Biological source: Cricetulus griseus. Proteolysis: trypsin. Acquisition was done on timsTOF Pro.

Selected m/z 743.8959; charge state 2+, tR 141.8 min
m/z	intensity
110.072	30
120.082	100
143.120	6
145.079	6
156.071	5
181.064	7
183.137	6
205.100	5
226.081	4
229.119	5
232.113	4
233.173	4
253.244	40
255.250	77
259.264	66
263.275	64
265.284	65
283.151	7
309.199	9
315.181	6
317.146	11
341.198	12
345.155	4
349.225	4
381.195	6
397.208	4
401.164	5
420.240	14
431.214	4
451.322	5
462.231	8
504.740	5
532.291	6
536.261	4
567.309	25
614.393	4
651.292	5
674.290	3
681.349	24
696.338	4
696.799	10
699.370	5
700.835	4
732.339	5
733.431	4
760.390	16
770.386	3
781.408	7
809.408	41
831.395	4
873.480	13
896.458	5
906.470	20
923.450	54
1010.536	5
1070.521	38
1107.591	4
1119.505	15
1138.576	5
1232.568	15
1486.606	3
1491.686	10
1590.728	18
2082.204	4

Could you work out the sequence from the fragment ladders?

The precursor m/z of 743.8959 at charge 2+ translates to a neutral mass of 1485.777 Da.

b ladder (N-terminus first), start = proton (1.007):
b1 420.240: +419.233 = D with the terminal +304.21
b2 567.309: +147.069 = F
b3 681.349: +114.040 = N
b4 809.408: +128.059 = Q
b5 923.450: +114.042 = N
b6 1070.521: +147.071 = F
MH+ - H2O - last b ion: 398.25 = an unassigned stretch

Together the steps give (+304.21)-DFNQNF<398.25>, with each open stretch written as its mass.

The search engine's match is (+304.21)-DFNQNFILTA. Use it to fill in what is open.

398.25 = ILTA (calculated 398.253)
Whole peptide: calculated 1485.779 Da, measured 1485.777.

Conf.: 0.98
Fragment annotation: 120.082 (imm F); 923.450 (b5); 809.408 (b4); 1070.521 (b6); 567.309 (b2); 681.349 (b3); 420.240 (b1); 781.408 (a4)